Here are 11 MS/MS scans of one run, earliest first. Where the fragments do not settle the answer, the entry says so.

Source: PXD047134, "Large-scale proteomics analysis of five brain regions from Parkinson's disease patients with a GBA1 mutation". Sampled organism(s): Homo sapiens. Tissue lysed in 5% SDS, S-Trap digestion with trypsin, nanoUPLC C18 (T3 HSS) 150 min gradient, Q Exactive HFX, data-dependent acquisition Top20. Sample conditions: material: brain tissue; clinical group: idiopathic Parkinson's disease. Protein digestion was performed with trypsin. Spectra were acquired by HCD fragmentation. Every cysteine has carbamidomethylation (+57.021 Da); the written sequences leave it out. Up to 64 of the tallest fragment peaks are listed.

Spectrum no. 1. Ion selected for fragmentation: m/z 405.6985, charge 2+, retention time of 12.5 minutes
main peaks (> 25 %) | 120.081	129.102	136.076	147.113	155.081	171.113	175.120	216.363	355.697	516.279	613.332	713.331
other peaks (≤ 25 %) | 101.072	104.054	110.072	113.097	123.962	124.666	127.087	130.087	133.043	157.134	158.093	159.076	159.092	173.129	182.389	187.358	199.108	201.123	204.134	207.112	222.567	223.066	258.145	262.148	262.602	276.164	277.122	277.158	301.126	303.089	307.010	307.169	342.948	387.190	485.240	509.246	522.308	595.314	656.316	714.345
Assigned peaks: no ion series assigned
First choice: not identified

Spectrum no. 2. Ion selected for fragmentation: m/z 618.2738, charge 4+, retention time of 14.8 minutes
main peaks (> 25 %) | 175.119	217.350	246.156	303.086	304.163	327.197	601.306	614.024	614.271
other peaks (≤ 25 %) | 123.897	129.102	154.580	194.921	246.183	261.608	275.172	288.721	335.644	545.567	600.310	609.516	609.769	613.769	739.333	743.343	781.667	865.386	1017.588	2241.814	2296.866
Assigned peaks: no ion series assigned
First choice: unknown

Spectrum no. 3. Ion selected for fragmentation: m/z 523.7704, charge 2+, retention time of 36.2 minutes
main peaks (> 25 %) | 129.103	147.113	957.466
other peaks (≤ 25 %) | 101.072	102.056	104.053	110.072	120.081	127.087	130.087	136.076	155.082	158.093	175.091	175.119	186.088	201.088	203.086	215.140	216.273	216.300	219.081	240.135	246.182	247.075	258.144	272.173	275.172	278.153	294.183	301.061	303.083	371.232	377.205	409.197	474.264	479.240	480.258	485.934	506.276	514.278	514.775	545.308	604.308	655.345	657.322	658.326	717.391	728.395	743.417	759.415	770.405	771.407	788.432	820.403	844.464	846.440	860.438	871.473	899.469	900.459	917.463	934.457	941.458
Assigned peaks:
- y1 +K, 147.113
- y3 +AG, 275.172
- y5 +AQ, 474.264
- y6 +A, 545.308
- b2 +M[+15.9949]A, 219.081
- y1-H2O, 129.103
- y1-NH3, 130.087
- y3-NH3, 258.144
- b2-CH4SO, 155.082
- imm. Q, 101.072
- imm. M, 104.053
First choice: M[+15.9949]ASPVAAQAGK (confidence 99%)
Order not shown by the fragments: M1-A2, S3-V5, A7-Q8, A9-G10

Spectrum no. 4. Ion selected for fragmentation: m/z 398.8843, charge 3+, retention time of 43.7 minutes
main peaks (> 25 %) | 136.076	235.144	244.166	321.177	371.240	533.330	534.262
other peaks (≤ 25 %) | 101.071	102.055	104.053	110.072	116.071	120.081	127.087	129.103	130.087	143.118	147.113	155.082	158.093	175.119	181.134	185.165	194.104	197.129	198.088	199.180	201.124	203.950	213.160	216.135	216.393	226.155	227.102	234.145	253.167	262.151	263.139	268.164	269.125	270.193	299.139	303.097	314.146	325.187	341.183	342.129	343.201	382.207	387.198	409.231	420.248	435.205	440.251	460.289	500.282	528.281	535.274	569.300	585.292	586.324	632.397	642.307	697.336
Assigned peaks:
- y1 +K, 147.113
- y2 +P, 244.166
- y5 +PED, 585.292
- y6 +G, 642.307
- b3 +KDV, 343.201
- b4 +P, 440.251
- y1-H2O, 129.103
- y1-NH3, 130.087
- y2-H2O, 226.155
- y3-H2O, 341.183
- b2-NH3, 227.102
- b3-H2O, 325.187
- b5-H2O 2+, 268.164
- a2, 216.135
- imm. E, 102.055
First choice: KDVPLGPEDPK (confidence 90%)
Order not shown by the fragments: K1-V3, P7-D9
Likely co-fragmented peptide: YVIVSSK/2 at m/z 398.23, with y2 234.145, b2 263.139, y3 321.177, y4 420.248, y5 533.330, y6 632.397

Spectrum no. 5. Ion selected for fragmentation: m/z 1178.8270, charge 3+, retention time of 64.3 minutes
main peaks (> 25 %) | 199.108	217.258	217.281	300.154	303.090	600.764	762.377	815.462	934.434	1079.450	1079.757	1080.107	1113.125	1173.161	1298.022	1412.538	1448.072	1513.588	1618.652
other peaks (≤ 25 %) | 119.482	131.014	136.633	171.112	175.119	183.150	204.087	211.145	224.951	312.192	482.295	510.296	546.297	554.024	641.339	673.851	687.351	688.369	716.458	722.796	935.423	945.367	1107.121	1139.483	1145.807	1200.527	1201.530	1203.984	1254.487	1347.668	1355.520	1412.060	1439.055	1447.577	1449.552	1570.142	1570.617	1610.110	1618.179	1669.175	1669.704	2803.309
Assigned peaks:
- y1 +R, 175.119
- y4 +NKE, 546.297
- y6 +SE, 762.377
- y8 +GD, 934.434
- y10 +HE, 1200.527
- y10 2+, 600.764
- y12 2+ +ED, 722.796
- y25 2+, 1412.060
- y26 2+ +A, 1447.577
- y29 2+ +PLM, 1618.179
- b2 +TP, 199.108
- b3 +T, 300.154
- b5 +PL, 510.296
- b6 +M, 641.339
- y26-NH3 2+, 1439.055
- a2, 171.112
- a5, 482.295
- prec-NH3 3+, 1173.161
- TPL internal, 312.192
- y10 M+1, 1201.530
- y26 2+ M+1, 1448.072
First choice: TPTPLMANDSTETSEAGEEEEDHEGDSENKER (confidence 90%)
Order not shown by the fragments: T1-P2, P4-L5, N8-E20, E21-D22, H23-E24, G25-D26, S27-E28, N29-E31

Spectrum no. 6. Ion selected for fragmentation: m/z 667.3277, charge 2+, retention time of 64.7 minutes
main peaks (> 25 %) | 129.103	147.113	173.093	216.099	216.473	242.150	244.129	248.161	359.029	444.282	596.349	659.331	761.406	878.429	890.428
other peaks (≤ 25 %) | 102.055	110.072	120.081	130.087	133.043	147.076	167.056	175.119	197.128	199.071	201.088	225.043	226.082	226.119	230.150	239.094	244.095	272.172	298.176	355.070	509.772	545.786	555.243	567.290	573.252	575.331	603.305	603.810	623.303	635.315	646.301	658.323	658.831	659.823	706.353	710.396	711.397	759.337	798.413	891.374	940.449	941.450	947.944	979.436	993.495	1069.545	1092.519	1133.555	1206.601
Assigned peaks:
- y1 +K, 147.113
- y2 +T, 248.161
- y4 +PV, 444.282
- y5 +M, 575.331
- y6 +W, 761.406
- y7 +E, 890.428
- y8 2+ +K, 509.772
- y9 +D, 1133.555
- y9 2+, 567.290
- b2 +AE, 201.088
- b5 +DKE, 573.252
- b6 +W, 759.337
- y1-H2O, 129.103
- y1-NH3, 130.087
- y2-H2O, 230.150
- y10-NH3 2+, 623.303
- b5-H2O, 555.243
- a2, 173.093
- prec-H2O 2+, 658.323
- PVT internal, 298.176
- imm. E, 102.055
First choice: AEDKEWMPVTK (confidence 99%)
Order not shown by the fragments: A1-E2, P8-V9

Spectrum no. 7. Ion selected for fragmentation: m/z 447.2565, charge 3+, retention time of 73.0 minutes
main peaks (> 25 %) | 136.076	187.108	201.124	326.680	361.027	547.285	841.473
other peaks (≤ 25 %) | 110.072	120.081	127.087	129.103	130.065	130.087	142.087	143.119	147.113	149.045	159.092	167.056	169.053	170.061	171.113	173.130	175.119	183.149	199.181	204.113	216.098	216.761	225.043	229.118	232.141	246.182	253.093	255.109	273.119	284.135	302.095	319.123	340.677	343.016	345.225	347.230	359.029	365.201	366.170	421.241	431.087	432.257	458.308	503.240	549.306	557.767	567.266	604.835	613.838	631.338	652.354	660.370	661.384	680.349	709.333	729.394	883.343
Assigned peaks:
- y1 +R, 175.119
- y4 +PCA, 503.240
- y5 +K, 631.338
- y7 +PL, 841.473
- y7 2+, 421.241
- y11 2+, 613.838
- b2 +IG, 171.113
- y11-H2O 2+, 604.835
- a2, 143.119
First choice: IGTNLPLKPCAR (confidence 90%)
Order not shown by the fragments: T3-L5, P6-L7, P9-A11

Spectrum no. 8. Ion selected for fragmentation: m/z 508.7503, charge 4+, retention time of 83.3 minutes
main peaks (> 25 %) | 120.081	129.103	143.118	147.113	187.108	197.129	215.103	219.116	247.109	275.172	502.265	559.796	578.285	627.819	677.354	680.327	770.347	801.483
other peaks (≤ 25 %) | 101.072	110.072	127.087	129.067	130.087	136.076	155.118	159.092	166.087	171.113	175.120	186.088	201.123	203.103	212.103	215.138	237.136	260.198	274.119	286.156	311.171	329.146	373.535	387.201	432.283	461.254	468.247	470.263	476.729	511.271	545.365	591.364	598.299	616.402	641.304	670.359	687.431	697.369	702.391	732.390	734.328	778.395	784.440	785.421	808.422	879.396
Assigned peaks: no ion series assigned
First choice: unidentified

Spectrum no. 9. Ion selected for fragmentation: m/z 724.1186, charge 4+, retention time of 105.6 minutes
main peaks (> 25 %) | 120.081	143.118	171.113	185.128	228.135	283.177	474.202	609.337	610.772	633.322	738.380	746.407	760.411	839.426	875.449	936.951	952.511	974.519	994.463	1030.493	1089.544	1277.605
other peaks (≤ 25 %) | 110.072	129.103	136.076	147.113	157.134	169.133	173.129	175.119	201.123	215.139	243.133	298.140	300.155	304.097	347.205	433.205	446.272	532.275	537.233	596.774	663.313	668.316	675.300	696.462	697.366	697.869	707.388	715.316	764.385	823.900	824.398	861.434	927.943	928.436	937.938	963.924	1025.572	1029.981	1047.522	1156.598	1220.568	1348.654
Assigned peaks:
- y1 +K, 147.113
- y9, 1025.572
- y13 2+, 697.366
- y1-H2O, 129.103
- imm. Y, 136.076
- y13 2+ M+1, 697.869
First choice: YGPGEPSPVSETVVTPEAAPEKNPVDVK (confidence 60%)
Likely co-fragmented peptide: IADPEHDHTGFLTEYVATR/3 at m/z 724.68, with y1 175.119, b2 185.128, b3 300.155, y3 347.205, y4 446.272, y5 609.337, b6 663.313, y6 738.380, y7 839.426, y8 952.511, y10 1156.598

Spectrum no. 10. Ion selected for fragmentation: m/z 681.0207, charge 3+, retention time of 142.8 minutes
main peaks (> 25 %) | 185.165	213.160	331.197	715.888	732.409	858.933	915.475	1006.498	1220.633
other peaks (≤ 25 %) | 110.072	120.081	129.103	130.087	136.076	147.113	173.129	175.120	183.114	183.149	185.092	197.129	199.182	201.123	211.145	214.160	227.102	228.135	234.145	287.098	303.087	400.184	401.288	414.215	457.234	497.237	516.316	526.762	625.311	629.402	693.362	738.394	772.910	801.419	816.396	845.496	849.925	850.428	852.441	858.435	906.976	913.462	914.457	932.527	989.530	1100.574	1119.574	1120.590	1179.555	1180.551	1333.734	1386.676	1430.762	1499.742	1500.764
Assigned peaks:
- y1 +R, 175.120
- y7, 913.462
- y7 2+, 457.234
- y15 2+, 914.457
- imm. F, 120.081
- imm. Y, 136.076
First choice: NVVYGIFYATSFLDLYR (confidence 50%); alternatively DILEPQRETTRTGSQPGR (confidence 10%)
The fragments do not clearly separate these candidates.

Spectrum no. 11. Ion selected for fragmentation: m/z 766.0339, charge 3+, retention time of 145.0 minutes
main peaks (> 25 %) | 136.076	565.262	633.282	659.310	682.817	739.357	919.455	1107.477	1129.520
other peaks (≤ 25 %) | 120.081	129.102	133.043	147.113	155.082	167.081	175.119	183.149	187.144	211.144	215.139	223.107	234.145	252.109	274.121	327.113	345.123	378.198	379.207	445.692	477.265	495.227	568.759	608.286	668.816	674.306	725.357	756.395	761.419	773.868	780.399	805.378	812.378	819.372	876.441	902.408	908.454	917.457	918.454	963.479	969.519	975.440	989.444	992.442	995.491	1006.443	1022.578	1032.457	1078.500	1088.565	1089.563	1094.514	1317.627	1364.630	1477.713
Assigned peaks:
- y1 +K, 147.113
- y2 +S, 234.145
- y4 +GS, 378.198
- y5 +V, 477.265
- y8 +GNL, 761.419
- y9 +D, 876.441
- y10 +S, 963.479
- y11 +D, 1078.500
- b9, 1006.443
- y1-H2O, 129.102
- imm. Y, 136.076
First choice: YGELEEGIDVLDSDGNLVGSSK (confidence 90%)
Order not shown by the fragments: Y1-D9, V10-L11, G15-L17, G19-S20
Likely co-fragmented peptide: LSFTSVGSITSGYSQSSQVFGR/3 at m/z 765.72, with y1 175.119, y3 379.207, y7 780.399, y8 908.454, y9 995.491